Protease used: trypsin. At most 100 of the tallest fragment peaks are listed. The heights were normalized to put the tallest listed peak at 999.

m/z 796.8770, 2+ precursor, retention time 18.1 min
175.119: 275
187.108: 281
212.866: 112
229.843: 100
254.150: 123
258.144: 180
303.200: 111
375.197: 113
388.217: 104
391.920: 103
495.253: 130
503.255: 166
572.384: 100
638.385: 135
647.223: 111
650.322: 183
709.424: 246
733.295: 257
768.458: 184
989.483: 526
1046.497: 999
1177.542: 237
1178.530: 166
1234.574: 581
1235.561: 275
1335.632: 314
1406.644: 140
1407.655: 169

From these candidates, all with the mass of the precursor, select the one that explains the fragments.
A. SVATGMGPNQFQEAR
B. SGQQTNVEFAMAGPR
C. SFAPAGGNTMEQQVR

Result: A, SVATGMGPNQFQEAR. Matched fragment ions of the b and y series: 13 for A, 2 for B and 1 for C.

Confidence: 99%
Identified fragments:
175.119	y1
375.197	y3
503.255	y4
650.322	y5
989.483	y8
495.253	y8++
1046.497	y9
1177.542	y10
1234.574	y11
1335.632	y12
1406.644	y13
187.108	b2
258.144	b3
1407.655	y13 M+1